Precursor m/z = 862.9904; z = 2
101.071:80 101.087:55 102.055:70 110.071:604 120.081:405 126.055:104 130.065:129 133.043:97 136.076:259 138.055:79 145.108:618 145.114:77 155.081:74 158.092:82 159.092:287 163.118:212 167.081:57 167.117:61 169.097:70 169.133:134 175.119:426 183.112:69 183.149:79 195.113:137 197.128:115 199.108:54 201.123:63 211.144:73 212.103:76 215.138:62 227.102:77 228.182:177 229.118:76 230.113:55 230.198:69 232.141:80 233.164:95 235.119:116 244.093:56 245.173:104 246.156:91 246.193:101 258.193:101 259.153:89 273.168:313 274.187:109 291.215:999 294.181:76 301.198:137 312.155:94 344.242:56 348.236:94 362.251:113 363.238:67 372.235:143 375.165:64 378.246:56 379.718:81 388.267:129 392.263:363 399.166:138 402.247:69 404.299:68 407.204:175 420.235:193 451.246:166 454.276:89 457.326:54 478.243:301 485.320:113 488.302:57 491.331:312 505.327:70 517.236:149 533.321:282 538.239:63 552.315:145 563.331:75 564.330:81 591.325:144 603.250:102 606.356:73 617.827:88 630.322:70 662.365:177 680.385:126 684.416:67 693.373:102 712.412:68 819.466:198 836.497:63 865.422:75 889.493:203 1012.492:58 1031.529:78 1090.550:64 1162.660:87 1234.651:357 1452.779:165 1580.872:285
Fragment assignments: y1 (291.215), y2 (392.263), y3 (491.331), y4 (606.356), y6 (889.493), b1 (273.168), b2 (420.235), b3 (533.321), b4 (680.385), b5 (836.497), b8 (1234.651), b8^2 (617.827), y1-NH3 (274.187), b5-NH3 (819.466), a1 (245.173), a3 (505.327), int PWD (399.166), int FLFR (564.330), immonium Q (101.071), immonium F (120.081), immonium W (159.092), intact tag (145.108)
Peptide call: [+144.1021]-QFLFRPWDVTK[+144.1021] (99%)
Modifications: an iTRAQ 4-plex tag on the N-terminus and an iTRAQ 4-plex tag on K11
Elemental formula: C78[13C]6H125N19[15N]2O18
Monoisotopic mass: 1723.9653 Da
Precursor error: +0.5 ppm
Matched intensity: 39%
Bonds covered: 9 of 10
Species: Mus musculus
Precursor neutral mass: 1723.966 Da
Order taken from the database: P6-W7

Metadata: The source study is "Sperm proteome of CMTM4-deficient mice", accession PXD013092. The specimen is from Mus musculus. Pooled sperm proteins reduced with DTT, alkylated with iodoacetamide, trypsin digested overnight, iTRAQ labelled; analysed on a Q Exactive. The sample: material: sperm; itraq mix: Cmtm4 knockout and wild type. The peptides result from digestion with trypsin. The mass spectrometer was Q Exactive.